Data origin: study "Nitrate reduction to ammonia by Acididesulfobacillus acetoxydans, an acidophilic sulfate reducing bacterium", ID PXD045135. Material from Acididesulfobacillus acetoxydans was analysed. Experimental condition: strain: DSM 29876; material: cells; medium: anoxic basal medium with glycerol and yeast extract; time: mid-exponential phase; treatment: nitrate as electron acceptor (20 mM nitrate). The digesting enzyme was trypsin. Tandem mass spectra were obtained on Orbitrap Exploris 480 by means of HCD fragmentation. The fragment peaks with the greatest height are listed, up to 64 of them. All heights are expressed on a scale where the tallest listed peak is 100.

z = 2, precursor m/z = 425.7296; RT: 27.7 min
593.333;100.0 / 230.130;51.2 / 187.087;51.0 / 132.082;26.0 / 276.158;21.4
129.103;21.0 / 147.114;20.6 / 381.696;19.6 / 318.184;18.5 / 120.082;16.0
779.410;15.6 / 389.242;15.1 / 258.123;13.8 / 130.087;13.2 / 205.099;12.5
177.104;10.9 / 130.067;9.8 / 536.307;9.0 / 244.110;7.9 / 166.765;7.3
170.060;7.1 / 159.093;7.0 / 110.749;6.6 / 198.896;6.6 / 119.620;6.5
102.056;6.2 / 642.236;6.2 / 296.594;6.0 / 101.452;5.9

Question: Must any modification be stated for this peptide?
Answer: Modifications to report: none.

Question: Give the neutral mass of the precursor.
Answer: The m/z less the proton mass (1.00728), all multiplied by 2, is 849.445 Da.

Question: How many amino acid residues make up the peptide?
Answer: 7 residues.

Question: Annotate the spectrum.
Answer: 147.114 y1 +K | 276.158 y2 +E | 389.242 y3 +L | 536.307 y4 +F | 593.333 y5 +G | 779.410 y6 +W | 258.123 b2 +AW | 129.103 y1-H2O | 130.087 y1-NH3 | 381.696 y6-NH3++ | 230.130 a2 | 177.104 int(GF-CO) | 205.099 int(GF) | 244.110 int(WG) | 318.184 int(GFL) | 102.056 Imm-E | 120.082 Imm-F | 159.093 Imm-W

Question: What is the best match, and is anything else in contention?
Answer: AWGFLEK
Match confidence: 99%

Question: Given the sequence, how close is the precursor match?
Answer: m/z (calc) = 425.7265; error = +7.2 ppm.

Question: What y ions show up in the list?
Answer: y1, y2, y3, y4, y5 and y6.

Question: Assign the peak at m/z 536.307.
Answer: You are looking at y4 at m/z 536.307, which corresponds to the last 4 residues (FLEK), charge 1+.